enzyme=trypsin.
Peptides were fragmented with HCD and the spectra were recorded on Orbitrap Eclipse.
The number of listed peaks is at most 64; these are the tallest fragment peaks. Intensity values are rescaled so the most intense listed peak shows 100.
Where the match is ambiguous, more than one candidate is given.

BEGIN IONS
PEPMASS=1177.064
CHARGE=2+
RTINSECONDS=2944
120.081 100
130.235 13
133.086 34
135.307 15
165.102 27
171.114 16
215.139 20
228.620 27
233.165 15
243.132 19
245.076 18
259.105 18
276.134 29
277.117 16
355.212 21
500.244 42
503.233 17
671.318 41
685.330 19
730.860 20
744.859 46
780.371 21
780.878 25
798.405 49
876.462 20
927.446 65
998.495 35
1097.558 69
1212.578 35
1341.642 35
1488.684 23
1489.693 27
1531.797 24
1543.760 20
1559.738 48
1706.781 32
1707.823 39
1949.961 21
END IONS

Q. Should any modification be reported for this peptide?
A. No reportable modification.

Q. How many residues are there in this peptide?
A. Length: 21 residues.

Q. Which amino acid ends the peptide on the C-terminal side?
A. Aspartate (D).

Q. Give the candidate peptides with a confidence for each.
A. RDLDNAIEAVDEFAFLEGTLD, almost certain, 99%

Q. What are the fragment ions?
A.
120.081: immonium F
1097.558: b(10)
927.446: b(8)
798.405: b(7)
1559.738: b(14)
744.859: b(13) 2+
500.244: b(4)
671.318: b(12) 2+
1341.642: b(12)
998.495: b(9)
1212.578: b(11)
1706.781: b(15)
1489.693: b(13) 13C
780.878: b(14) 2+ 13C
1488.684: b(13)
780.371: b(14) 2+
215.139: internal-TL
685.330: b(6)
243.132: internal-IE
245.076: internal-DE
171.114: internal-AV
277.117: internal-EF

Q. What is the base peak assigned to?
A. At m/z 120.081: immonium F, corresponding to the immonium ion of phenylalanine.

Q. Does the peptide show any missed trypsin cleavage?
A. Uncut after R1; total 1.